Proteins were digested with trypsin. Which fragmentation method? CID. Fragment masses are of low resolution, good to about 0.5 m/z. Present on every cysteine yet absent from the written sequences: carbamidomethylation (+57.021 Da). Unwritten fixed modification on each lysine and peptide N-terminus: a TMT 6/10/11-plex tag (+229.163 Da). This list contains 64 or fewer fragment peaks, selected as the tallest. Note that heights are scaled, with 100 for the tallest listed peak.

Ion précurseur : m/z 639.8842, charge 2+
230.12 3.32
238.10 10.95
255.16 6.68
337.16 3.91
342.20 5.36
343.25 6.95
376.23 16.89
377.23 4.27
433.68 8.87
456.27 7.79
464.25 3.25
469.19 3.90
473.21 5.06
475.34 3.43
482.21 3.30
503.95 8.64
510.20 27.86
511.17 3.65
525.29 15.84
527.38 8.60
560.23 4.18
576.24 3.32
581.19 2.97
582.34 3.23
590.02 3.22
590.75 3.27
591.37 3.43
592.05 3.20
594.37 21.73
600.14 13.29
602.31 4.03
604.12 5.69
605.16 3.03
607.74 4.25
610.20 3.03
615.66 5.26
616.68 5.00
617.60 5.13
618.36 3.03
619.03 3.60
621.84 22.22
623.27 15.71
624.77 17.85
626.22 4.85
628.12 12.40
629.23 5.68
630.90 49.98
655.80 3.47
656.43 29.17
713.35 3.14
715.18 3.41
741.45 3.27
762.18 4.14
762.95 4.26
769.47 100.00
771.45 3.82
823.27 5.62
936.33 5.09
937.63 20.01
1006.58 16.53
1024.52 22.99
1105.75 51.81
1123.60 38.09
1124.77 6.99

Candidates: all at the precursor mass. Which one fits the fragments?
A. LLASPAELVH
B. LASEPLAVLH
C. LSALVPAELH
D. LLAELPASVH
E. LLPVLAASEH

D
A count of matched b and y ions gives 10 for A, 5 for B, 5 for C, 16 for D and 6 for E.

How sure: near certain
Fragment assignments:
| m/z | ion |
|---|---|
| 769.47 | b5+ |
| 1105.75 | b9-H2O+ |
| 630.90 | precursor-H2O++ |
| 1123.60 | b9+ |
| 656.43 | b4+ |
| 510.20 | y5+ |
| 1024.52 | b8+ |
| 937.63 | b7+ |
| 1006.58 | b8-H2O+ |
| 623.27 | y6+ |
| 238.10 | y2-NH3+ |
| 527.38 | b3+ |
| 456.27 | b2+ |
| 1124.77 | b9+ iso1 |
| 343.25 | b1+ |
| 255.16 | y2+ |
| 342.20 | y3+ |
| 511.17 | y5+ iso1 |
| 741.45 | a5+ |